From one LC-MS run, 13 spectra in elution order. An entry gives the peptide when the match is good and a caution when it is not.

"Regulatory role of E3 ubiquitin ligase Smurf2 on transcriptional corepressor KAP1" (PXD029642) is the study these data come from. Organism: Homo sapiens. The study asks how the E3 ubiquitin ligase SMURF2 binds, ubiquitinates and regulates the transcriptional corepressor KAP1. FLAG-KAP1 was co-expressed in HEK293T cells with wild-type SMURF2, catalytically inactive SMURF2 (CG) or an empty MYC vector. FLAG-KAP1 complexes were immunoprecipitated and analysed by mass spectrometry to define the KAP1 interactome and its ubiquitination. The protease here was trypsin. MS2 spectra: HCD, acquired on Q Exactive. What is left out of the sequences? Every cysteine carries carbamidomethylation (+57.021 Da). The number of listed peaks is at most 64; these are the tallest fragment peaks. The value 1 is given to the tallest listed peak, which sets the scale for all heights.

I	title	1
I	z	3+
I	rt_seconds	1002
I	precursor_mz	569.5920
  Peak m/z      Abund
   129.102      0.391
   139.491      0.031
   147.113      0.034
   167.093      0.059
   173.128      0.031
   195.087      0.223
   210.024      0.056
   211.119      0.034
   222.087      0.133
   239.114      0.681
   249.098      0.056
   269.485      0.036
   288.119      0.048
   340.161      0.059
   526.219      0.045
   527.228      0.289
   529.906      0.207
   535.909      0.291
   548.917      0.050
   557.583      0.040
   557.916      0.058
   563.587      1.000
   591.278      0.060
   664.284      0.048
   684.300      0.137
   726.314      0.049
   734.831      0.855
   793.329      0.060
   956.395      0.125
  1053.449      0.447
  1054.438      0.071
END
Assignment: THTGEKPYT(-h2o)CSVCGK [50%]; or THTGEKPYTCS(-h2o)VCGK [40%]
Source protein: Zinc finger protein 8 (ZNF8, P17098)
Ions assigned, assuming the first:
129.10  y1-H2O
147.11  y1
211.12  a2
239.11  b2
288.12  internal TGE
340.16  b3
527.23  y9++
535.91  y14+++
563.59  parent-H2O+++
591.28  y10++
684.30  y12++
726.31  y13-NH3++
734.83  y13++
793.33  y7
956.40  y8
1053.45  y9

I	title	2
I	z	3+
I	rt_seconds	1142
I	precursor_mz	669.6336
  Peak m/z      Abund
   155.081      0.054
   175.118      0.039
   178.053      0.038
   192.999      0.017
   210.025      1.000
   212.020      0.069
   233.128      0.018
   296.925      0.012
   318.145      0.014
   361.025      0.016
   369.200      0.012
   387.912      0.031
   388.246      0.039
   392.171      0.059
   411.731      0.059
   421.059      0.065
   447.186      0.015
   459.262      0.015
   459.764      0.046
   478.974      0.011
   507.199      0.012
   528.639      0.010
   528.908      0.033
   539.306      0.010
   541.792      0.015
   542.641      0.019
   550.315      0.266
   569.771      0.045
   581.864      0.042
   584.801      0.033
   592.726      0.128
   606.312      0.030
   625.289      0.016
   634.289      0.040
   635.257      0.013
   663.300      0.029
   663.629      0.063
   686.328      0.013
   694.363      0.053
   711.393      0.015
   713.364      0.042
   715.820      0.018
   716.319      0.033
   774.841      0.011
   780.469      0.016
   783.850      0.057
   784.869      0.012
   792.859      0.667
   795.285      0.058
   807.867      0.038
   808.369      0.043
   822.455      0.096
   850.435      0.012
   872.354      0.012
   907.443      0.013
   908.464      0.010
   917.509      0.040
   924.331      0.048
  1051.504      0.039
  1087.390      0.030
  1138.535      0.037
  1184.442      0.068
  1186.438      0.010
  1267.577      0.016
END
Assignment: RIHTGEKPYECQDCGR picked at isotope +1 [90%]
Calculated monoisotopic mass: 2004.8894 Da
Source protein: Zinc finger protein 8 (ZNF8, P17098)
Ions assigned:
175.12  y1
392.17  y3
411.73  b7++
507.20  y4
541.79  b9++
592.73  y9++
606.31  b10++
635.26  y5
663.30  parent-H2O+++
663.63  parent-NH3+++
686.33  b11++
694.36  b6
795.29  y6
807.87  b13++
808.37  b13++ 13C
822.46  b7
924.33  y7
1087.39  y8
1184.44  y9

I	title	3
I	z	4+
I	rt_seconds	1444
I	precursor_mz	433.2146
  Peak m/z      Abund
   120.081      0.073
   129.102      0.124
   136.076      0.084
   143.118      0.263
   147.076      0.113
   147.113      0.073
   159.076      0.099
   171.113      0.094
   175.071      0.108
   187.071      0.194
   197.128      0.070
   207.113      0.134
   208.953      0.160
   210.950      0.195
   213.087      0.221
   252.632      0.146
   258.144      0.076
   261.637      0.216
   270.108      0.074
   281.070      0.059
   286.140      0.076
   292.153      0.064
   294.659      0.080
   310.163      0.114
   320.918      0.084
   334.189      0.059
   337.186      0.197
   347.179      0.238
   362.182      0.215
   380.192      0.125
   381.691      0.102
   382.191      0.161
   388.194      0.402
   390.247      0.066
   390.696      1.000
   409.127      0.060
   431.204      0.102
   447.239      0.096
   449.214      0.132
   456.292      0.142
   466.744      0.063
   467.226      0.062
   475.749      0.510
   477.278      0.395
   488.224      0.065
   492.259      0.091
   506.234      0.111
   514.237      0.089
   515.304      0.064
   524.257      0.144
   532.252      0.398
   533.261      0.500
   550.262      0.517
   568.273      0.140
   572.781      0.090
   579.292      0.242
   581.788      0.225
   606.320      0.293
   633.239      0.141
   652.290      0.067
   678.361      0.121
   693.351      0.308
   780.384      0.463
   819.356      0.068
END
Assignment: ELHSTPN(deam)GLSSESSRK [99%]
Calculated monoisotopic mass: 1728.8279 Da
Source protein: BTB/POZ domain-containing protein KCTD17 (KCTD17, Q8N5Z5)
Ions assigned:
129.10  y1-H2O
143.12  internal GL-CO
147.08  internal SS-CO
147.11  y1
171.11  internal GL
175.07  internal SS
213.09  internal PN(deam)
258.14  internal GLS
270.11  internal PN(deam)G
286.14  internal STP
294.66  y5-H2O++
347.18  y6++
362.18  b3-H2O
380.19  b3
381.69  y7-H2O++
388.19  y11+++
390.25  y3
390.70  y7++
447.24  y8++
449.21  b4-H2O
466.74  y9-H2O++
467.23  b4
475.75  y9++
477.28  y4
524.26  y10-H2O++
533.26  y10++
550.26  b5-H2O
568.27  b5
572.78  y11-H2O++
581.79  y11++
606.32  y5
693.35  y6
780.38  y7
819.36  b8-H2O

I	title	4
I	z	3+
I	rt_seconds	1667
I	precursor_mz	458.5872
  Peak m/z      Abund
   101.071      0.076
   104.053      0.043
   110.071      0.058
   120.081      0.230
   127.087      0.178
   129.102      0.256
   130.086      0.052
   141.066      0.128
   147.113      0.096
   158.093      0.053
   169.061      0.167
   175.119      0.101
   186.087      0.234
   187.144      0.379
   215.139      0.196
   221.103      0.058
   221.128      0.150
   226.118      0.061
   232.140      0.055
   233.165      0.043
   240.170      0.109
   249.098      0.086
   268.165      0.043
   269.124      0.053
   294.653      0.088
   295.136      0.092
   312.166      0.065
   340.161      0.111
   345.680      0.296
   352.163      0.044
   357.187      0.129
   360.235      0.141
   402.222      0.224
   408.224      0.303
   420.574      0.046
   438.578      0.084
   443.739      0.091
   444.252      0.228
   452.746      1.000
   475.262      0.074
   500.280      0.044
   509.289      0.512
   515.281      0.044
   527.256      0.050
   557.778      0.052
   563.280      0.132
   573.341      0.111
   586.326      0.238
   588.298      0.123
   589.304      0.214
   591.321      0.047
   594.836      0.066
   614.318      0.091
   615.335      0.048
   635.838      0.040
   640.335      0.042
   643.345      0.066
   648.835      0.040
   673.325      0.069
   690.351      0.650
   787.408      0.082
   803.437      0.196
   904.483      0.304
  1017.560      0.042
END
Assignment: ANK(carb)ITITNDKGR [90%]
Calculated monoisotopic mass: 1372.7423 Da
Ions assigned:
158.09  a2
169.06  b2-NH3
175.12  y1
186.09  b2
187.14  internal IT-CO
215.14  internal IT
232.14  y2
340.16  b3-NH3
345.68  y6++
357.19  b3
360.24  y3
402.22  y7++
443.74  y8-H2O++
452.75  y8++
475.26  y4
500.28  y9-H2O++
509.29  y9++
586.33  y10-NH3++
589.30  y5
591.32  b11-H2O++
594.84  y10++
643.35  y11-NH3++
673.33  y6-NH3
690.35  y6
803.44  y7
904.48  y8
1017.56  y9

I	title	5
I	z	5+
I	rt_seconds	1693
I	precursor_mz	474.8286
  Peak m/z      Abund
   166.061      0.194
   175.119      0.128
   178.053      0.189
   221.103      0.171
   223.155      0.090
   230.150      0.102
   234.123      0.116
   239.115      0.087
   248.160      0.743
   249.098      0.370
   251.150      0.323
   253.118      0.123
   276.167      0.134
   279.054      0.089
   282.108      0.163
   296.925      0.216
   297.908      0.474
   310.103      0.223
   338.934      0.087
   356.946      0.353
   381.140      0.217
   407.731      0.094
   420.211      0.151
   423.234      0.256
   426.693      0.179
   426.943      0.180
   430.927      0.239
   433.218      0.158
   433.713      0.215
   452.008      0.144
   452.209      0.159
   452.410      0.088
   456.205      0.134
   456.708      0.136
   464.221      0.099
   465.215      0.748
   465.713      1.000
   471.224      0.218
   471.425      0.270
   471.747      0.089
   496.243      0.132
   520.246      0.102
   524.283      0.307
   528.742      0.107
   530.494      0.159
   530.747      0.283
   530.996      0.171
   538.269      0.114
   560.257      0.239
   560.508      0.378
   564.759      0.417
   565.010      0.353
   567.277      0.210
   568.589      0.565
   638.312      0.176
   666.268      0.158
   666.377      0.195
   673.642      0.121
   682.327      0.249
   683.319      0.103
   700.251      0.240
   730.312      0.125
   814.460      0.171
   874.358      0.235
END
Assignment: IHTGEKPFKCDECDKTFTR picked at isotope +1 [99%]
Calculated monoisotopic mass: 2368.0940 Da
Source protein: Zinc finger protein 184 (ZNF184, Q99676)
Ions assigned:
175.12  y1
223.16  a2
251.15  b2
276.17  y2
423.23  y3
452.01  y18^5
452.21  y18^5 13C
452.41  y18^5 13C2
464.22  y7++
471.22  parent-NH3^5
471.43  parent-NH3^5 13C
520.25  b5-H2O
524.28  y4
528.74  y8++
568.59  y13+++
666.27  y10++
730.31  y11++

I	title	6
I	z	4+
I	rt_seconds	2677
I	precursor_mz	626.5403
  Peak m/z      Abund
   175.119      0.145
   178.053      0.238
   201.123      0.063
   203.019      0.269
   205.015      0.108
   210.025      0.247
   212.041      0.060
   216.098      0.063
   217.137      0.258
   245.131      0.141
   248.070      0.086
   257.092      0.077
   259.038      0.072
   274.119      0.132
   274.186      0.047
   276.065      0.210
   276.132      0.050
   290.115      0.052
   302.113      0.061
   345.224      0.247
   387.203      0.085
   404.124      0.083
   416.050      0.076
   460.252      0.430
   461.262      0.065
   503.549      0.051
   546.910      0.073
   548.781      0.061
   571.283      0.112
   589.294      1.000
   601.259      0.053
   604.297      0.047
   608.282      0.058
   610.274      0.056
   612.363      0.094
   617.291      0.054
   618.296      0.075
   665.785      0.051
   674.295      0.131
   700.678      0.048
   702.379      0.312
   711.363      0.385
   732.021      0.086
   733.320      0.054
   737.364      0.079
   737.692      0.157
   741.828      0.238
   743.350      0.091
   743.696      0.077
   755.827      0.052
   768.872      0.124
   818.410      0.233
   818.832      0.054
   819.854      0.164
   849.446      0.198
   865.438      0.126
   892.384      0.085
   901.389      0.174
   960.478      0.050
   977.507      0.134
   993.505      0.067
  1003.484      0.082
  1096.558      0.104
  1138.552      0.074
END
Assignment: unassigned

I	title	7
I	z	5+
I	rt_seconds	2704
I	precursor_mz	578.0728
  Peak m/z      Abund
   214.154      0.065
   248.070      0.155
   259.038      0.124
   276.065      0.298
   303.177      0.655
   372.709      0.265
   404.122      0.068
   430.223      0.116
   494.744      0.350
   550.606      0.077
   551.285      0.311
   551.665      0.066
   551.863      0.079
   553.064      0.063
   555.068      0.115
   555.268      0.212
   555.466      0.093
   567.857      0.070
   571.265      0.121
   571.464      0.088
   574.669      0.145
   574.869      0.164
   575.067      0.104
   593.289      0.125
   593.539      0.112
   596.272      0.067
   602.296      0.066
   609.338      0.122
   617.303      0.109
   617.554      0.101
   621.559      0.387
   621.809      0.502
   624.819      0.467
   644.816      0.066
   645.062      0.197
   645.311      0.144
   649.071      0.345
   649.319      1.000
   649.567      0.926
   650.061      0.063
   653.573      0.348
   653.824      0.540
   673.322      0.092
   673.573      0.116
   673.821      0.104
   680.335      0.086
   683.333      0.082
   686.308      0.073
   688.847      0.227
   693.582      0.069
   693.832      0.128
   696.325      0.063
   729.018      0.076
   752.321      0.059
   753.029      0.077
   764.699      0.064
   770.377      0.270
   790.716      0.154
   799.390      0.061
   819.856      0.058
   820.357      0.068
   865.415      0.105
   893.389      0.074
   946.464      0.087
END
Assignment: DCQLNAHKDHQYQFLEDAVRN(deam)QR [95%]
Calculated monoisotopic mass: 2885.3263 Da
Source protein: Transcription intermediary factor 1-beta (TRIM28, Q13263)
Ions assigned:
248.07  a2
276.07  b2
303.18  y2
372.71  y6++
404.12  b3
430.22  y7++
494.74  y8++
551.29  y9++
555.07  y22^5
555.27  y22^5 13C
555.47  y22^5 13C2
574.67  parent-NH3^5
574.87  parent-NH3^5 13C
575.07  parent-NH3^5 13C2
602.30  y14+++
624.82  y10++
680.34  y11-NH3++
683.33  y16+++
688.85  y11++
729.02  y17+++
770.38  y12++
790.72  y19+++
819.86  b13++
820.36  b13++ 13C
893.39  b14++

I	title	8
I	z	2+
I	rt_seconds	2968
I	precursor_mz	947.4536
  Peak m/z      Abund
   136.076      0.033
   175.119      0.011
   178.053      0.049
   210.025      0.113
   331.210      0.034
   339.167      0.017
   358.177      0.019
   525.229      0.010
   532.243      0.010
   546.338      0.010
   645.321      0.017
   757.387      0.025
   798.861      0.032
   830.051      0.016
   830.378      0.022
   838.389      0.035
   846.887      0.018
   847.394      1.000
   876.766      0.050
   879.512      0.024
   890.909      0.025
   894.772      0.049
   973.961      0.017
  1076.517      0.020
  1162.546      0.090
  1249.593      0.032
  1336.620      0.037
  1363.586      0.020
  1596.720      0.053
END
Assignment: LSPPYSSP(ox)QEFAQDVGR [65%]
Ions assigned:
136.08  Y immonium
175.12  y1
331.21  y3
358.18  internal PPY
532.24  internal PPYSS
645.32  b6
798.86  y14++
838.39  y15-H2O++
847.39  y15++
890.91  y16++
1162.55  y10
1249.59  b11
1336.62  y12
1596.72  y14

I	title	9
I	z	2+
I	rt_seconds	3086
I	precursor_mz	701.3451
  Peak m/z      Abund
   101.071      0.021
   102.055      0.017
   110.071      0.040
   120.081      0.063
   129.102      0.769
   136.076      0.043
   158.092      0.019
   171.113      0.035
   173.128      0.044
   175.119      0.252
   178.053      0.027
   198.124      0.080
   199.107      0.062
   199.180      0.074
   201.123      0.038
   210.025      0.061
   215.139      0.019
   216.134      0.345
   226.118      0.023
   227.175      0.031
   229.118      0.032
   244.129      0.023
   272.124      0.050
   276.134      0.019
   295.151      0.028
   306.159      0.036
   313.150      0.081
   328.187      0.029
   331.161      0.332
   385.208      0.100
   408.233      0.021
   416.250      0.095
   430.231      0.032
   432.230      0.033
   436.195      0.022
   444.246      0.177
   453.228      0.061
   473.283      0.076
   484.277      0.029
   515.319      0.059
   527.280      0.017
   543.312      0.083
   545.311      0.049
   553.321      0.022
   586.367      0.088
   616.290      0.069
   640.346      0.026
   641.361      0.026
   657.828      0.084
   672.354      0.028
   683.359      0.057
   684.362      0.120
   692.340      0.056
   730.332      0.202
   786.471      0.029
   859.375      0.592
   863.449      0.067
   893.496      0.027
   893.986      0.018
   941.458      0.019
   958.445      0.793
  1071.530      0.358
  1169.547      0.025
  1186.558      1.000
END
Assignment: SKDIVENYFMR [99%]
Calculated monoisotopic mass: 1400.6758 Da
Source protein: Transcription intermediary factor 1-beta (TRIM28, Q13263)
Ions assigned:
102.06  E immonium
120.08  F immonium
136.08  Y immonium
158.09  y1-NH3
175.12  y1
198.12  b2-H2O
199.11  b2-NH3
201.12  internal DI-CO
216.13  b2
229.12  internal DI
244.13  internal KD
306.16  y2
313.15  b3-H2O
328.19  internal DIV
331.16  b3
416.25  a4
444.25  b4
453.23  y3
515.32  a5
543.31  b5
616.29  y4
657.83  y10++
672.35  b6
692.34  parent-H2O++
730.33  y5
859.38  y6
958.45  y7
1071.53  y8
1186.56  y9

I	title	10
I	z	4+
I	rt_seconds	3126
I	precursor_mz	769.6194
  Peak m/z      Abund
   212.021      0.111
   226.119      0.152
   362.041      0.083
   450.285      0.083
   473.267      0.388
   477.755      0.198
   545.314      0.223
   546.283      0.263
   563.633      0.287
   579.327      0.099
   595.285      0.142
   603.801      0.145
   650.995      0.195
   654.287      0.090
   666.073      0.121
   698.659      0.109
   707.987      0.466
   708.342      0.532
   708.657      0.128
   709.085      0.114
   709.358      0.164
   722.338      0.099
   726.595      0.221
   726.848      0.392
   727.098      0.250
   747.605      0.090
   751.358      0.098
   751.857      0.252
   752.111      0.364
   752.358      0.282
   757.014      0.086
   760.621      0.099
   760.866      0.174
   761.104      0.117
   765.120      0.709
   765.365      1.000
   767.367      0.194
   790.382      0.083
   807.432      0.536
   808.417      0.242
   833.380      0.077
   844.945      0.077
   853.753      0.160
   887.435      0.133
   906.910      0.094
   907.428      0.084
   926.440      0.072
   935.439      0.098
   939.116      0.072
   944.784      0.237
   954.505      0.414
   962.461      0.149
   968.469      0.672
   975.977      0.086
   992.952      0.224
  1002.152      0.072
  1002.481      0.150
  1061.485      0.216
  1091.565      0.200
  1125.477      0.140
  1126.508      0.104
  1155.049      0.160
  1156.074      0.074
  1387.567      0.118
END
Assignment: ATAGDTHLGGEDFDNRLVN(deam)HFVEEFKR [95%]
Calculated monoisotopic mass: 3074.4482 Da
Source protein: Heat shock 70 kDa protein 1A (HSPA1A, P0DMV8)
Ions assigned:
226.12  b3-H2O
450.29  y3
477.76  y7++
546.28  y8++
563.63  y13+++
579.33  y4
595.29  y9-NH3++
603.80  y9++
651.00  y15+++
654.29  b7
707.99  b20+++
726.60  y25++++
726.85  y25++++ 13C
727.10  y25++++ 13C2
751.36  y18+++
751.86  y26++++
752.11  y26++++ 13C
752.36  y26++++ 13C2
757.01  b21+++
765.12  parent-H2O++++
765.37  parent-NH3++++
767.37  b8
807.43  y6
844.95  y13++
853.75  y21+++
887.44  y22+++
926.44  b18-H2O++
935.44  b18++
944.78  y24+++
954.51  y7
968.47  y25+++
975.98  y15++
992.95  b19++
1002.15  y26+++
1002.48  y26+++ 13C
1061.49  b20++
1091.57  y8
1125.48  b12
1126.51  b21-NH3++
1155.05  y19++
1387.57  b14

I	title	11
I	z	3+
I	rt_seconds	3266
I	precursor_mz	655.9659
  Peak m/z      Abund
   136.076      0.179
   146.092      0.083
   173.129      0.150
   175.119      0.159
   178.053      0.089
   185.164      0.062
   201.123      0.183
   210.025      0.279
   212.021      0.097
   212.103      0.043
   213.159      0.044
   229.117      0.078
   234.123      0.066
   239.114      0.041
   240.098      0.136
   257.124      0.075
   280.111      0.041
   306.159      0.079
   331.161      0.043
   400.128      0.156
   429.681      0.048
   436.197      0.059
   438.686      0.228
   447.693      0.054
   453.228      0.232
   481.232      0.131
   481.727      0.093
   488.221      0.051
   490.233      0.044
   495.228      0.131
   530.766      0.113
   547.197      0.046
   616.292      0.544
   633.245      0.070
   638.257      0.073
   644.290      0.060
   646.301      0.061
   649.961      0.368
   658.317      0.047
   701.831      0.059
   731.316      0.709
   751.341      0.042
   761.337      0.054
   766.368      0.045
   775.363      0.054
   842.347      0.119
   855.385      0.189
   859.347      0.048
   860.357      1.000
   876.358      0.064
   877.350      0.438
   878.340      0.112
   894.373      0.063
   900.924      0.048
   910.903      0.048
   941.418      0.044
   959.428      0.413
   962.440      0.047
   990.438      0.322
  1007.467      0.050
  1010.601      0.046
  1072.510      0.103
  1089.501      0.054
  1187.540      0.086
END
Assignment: QQCFSKDIVEN(deam)YFMR [99%]
Calculated monoisotopic mass: 1964.8761 Da
Source protein: Transcription intermediary factor 1-beta (TRIM28, Q13263)
Ions assigned:
136.08  Y immonium
175.12  y1
185.16  internal IV-CO
201.12  internal DI-CO
213.16  internal IV
229.12  internal DI
239.11  b2-H2O
240.10  b2-NH3
257.12  b2
306.16  y2
331.16  internal SKD
400.13  b3-NH3
436.20  y3-NH3
438.69  b7-H2O++
447.69  b7++
453.23  y3
495.23  b8-H2O++
547.20  b4-NH3
616.29  y4
633.25  b5-H2O
649.96  parent-H2O+++
658.32  y10++
701.83  y11++
731.32  y5
761.34  b6-H2O
766.37  y12-H2O++
775.36  y12++
842.35  y6-H2O
855.39  y13++
860.36  y6
876.36  b7-H2O
877.35  b7-NH3
894.37  b7
910.90  y14-NH3++
941.42  y7-H2O
959.43  y7
990.44  b8-NH3
1007.47  b8
1072.51  y8
1089.50  b9-NH3
1187.54  y9

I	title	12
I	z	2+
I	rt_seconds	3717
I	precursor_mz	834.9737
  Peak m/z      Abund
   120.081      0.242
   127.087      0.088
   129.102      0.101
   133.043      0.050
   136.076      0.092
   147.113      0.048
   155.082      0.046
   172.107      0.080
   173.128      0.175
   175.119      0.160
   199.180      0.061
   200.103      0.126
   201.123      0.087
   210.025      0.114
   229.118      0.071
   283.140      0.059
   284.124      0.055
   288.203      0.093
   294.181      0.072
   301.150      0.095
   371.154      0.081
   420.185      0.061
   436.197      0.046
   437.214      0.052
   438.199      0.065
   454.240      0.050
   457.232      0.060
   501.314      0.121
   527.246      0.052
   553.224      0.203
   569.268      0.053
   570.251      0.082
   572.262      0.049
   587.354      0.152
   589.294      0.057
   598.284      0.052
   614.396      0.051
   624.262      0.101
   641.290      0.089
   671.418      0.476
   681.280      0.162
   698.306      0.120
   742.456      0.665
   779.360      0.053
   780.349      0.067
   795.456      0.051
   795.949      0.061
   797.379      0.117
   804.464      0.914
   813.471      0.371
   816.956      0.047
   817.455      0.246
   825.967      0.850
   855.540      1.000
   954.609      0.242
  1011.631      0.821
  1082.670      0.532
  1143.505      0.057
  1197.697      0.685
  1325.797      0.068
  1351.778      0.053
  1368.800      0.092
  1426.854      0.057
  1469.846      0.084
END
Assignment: QATK(carb)DAGVIAGLNVLR [90%]
Calculated monoisotopic mass: 1667.9319 Da
Ions assigned:
172.11  a2
175.12  y1
200.10  b2
283.14  b3-H2O
284.12  b3-NH3
288.20  y2
301.15  b3
454.24  b4-H2O
501.31  y4
569.27  b5-H2O
570.25  b5-NH3
614.40  y5
641.29  b6-NH3
671.42  y6
698.31  b7-NH3
742.46  y7
797.38  b8-NH3
825.97  parent-H2O++
855.54  y8
954.61  y9
1011.63  y10
1082.67  y11
1197.70  y12
1351.78  y13-NH3
1368.80  y13
1469.85  y14

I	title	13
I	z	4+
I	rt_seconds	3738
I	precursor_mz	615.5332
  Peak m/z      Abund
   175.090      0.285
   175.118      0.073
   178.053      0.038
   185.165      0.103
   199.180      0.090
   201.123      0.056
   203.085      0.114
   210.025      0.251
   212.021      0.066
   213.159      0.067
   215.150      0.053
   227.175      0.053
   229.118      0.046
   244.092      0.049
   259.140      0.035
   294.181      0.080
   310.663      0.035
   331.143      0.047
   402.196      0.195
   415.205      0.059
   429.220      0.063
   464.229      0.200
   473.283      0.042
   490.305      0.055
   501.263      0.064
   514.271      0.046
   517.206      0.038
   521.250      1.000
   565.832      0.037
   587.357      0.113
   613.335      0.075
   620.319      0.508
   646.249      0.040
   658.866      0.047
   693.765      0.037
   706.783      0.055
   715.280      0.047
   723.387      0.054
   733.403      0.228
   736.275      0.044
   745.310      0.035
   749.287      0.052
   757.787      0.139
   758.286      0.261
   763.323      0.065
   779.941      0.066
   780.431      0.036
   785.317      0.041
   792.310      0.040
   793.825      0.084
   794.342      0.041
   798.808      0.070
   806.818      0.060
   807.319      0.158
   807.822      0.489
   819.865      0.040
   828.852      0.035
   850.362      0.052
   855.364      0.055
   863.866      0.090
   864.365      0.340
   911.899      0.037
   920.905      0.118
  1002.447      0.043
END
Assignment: AMQDAEVSKSDIGEVILVGGMTR with an iron(III) ion in place of three protons (+52.911 Da) (unlocalised) [90%]
Source protein: Stress-70 protein, mitochondrial (HSPA9, P38646)
Ions assigned:
175.09  a2
175.12  y1
185.17  internal VI-CO
199.18  internal IL-CO
201.12  internal EV-CO
203.09  b2
213.16  internal VI
227.18  internal IL
229.12  internal EV
244.09  internal QD
259.14  y2-NH3
310.66  y6++
331.14  b3
464.23  y4
473.28  y9++
517.21  b5
521.25  y5
620.32  y6
646.25  b6
733.40  y7
757.79  b14++
798.81  b15-NH3++
807.32  b15++
863.87  b16++
911.90  b17-NH3++